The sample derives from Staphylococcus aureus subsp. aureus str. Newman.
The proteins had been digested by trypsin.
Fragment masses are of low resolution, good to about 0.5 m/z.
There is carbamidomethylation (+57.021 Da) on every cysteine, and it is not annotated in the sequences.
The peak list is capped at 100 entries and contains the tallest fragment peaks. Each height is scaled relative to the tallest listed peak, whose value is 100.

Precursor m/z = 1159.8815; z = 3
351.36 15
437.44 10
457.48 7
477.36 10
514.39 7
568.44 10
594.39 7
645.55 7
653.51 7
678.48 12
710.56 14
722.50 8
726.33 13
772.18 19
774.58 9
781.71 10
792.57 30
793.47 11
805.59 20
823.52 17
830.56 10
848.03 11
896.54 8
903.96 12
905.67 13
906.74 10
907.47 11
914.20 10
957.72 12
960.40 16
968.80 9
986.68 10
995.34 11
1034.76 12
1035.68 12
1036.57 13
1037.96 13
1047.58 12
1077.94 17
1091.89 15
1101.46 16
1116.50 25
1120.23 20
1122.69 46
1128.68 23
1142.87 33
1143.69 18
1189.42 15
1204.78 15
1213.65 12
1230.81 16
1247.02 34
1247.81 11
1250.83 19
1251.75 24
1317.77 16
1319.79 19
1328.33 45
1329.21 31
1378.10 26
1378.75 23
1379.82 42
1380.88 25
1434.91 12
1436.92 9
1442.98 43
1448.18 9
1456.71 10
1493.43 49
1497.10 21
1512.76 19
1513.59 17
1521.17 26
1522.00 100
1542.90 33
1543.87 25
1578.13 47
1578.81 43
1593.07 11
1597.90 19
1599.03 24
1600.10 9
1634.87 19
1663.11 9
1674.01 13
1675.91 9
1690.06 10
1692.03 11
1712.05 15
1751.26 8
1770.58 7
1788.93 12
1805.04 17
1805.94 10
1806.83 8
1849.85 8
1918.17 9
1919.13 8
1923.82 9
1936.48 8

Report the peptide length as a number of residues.
It has 30 residues.

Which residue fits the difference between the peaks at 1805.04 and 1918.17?
The interval measures 113.13 and matches leucine or isoleucine (L/I), residue mass 113.08.

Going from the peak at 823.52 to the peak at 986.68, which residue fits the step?
For a gap of 163.16, the match is tyrosine (Y), with residue mass 163.06.

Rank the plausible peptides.
LPIIGTEVYDESNEIDFYEDTEINGSHIEK[Label:13C(6)15N(2)]
How sure: 99%
Lower-ranked matches: -

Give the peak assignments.
mz,ion
437.44,b4
568.44,y10^2
678.48,y6
774.58,y7-H2O
792.57,y7
793.47,y7 iso1
805.59,b8-H2O
823.52,b8
905.67,y8
968.80,b17^2 or b9-H2O
986.68,b9
1034.76,y9
1122.69,y29^3
1189.42,y20^2
1230.81,b11
1247.02,y21^2
1250.83,y11
1317.77,b12
1328.33,y22^2
1378.10,y23^2
1379.82,y12
1380.88,y12 iso1
1521.17,y26^2
1542.90,y13
1578.13,y27^2
1597.90,b28^2
1674.01,b15
1690.06,y14
1788.93,b16
1805.04,y15
1805.94,y15 iso1
1918.17,y16
1919.13,y16 iso1

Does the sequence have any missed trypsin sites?
None.

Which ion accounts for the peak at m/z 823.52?
Ion b8 is the peak at m/z 823.52: the first 8 residues (LPIIGTEV), charge 1+.